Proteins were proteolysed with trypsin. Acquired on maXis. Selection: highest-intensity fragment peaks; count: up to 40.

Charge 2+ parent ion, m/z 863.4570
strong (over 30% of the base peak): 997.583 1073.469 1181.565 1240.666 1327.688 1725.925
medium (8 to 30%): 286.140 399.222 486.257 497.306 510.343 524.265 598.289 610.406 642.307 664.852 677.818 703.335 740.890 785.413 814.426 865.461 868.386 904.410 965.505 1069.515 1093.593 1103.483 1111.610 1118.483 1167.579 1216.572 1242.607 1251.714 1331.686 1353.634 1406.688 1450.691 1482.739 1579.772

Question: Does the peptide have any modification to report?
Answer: No, nothing to report.

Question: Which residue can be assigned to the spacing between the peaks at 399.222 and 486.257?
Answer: Observed difference: 87.035. Matching residue: serine (S). Residue mass: 87.032.

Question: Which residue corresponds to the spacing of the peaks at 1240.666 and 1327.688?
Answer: The spacing comes out at 87.022. That corresponds to serine (S), residue mass 87.032.

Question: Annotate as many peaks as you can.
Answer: 1327.688 [y12+] | 1240.666 [y11+] | 286.140 [b3+] | 1216.572 [b12+] | 785.413 [y14++] | 510.343 [y4+] | 1111.610 [y10+] | 486.257 [b5+] | 1093.593 [y10-H2O+] | 1353.634 [b13+] | 399.222 [b4+]

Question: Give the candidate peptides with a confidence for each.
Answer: VGELSEDSSNVVHLIK (prob. 0.99)

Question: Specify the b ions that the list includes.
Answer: b3, b4, b5, b12 and b13.

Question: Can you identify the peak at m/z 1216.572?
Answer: The peak at m/z 1216.572 is b12+: the first 12 residues (VGELSEDSSNVV), charge 1+.

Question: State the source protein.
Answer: Integrin beta-2 (ITGB2, P05107), residues 342 to 357.

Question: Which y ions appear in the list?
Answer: y4, y10, y11, y12 and y14.